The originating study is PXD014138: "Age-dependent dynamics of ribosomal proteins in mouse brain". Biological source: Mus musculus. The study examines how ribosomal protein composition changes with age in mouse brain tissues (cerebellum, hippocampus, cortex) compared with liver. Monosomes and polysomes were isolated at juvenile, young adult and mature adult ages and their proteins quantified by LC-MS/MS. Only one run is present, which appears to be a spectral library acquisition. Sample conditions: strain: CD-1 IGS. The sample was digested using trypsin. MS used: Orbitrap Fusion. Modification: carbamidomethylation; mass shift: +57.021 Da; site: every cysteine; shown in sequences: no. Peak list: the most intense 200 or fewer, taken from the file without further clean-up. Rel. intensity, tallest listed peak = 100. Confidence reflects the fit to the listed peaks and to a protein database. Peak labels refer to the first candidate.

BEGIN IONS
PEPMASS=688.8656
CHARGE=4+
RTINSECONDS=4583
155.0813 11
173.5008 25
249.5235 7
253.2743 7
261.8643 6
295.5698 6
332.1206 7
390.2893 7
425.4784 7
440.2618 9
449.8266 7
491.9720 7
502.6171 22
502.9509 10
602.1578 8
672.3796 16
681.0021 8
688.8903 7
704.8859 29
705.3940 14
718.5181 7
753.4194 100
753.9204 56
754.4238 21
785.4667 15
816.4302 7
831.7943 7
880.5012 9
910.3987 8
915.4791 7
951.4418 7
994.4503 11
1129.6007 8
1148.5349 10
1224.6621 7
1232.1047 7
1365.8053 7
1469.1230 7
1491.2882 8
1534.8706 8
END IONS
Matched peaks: y(4) 440.2618 | y(13)^2+ 704.8859 | y(14)^2+ 753.4194 | y(14)^3+ 502.6171 | b(8) 994.4503 | b(10) 1148.5349 | b(7)-H2O 816.4302 | int(PG) 155.0813 | y(14)^3+ iso1 502.9509 | y(13)^2+ iso1 705.3940 | y(14)^2+ iso1 753.9204 | y(14)^2+ iso2 754.4238
Match: IPFLEFSCPGVPPGLETLKETPAPR - 0.60
Measured neutral mass: 2751.433 Da